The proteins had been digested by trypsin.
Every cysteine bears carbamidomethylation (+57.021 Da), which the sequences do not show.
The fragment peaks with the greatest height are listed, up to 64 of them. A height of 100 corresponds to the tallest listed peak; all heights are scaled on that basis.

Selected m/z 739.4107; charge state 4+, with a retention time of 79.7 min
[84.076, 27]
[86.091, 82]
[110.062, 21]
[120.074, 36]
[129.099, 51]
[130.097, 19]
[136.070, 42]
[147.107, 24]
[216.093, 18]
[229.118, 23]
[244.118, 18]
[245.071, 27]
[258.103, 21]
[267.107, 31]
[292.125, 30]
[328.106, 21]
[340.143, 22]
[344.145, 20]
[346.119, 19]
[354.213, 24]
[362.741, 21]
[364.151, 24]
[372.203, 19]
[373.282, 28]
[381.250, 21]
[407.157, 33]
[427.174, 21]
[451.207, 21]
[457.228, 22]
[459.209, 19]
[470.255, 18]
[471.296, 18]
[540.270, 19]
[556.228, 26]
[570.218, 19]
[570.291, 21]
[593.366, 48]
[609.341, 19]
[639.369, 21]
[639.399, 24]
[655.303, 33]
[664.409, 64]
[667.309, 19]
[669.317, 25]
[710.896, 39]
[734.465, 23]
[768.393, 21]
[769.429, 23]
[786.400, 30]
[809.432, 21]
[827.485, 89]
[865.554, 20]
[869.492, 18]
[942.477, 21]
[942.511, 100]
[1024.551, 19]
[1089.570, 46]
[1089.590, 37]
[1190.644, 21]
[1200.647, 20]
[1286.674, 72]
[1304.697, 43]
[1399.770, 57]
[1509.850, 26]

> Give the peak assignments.
129.099 [y1-18]; 147.107 [y1]; 292.125 [YAG internal]; 344.145 [DLD internal]; 354.213 [b3-18]; 364.151 [TFD internal]; 373.282 [y3]; 381.250 [PAVI internal]; 407.157 [DYAG internal]; 457.228 [LDLD internal]; 459.209 [LDET internal]; 593.366 [y5]; 639.369 [b6]; 664.409 [y6]; 710.896 [b13-18^2]; 734.465 [b7-18]; 769.429 [b14^2]; 809.432 [y14^2]; 827.485 [y7]; 865.554 [b8]; 942.477 [y8]; 1089.570 [y9]; 1190.644 [y10]; 1286.674 [y11-18]; 1304.697 [y11]; 1399.770 [y12-18]

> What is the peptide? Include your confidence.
{"DKKPAVILDLDETVLNTFDYAGYLIK": 0.99}

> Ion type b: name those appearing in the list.
b6, b8 and b14.

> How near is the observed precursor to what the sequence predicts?
Error +15.2 ppm vs. calculated m/z 739.3995.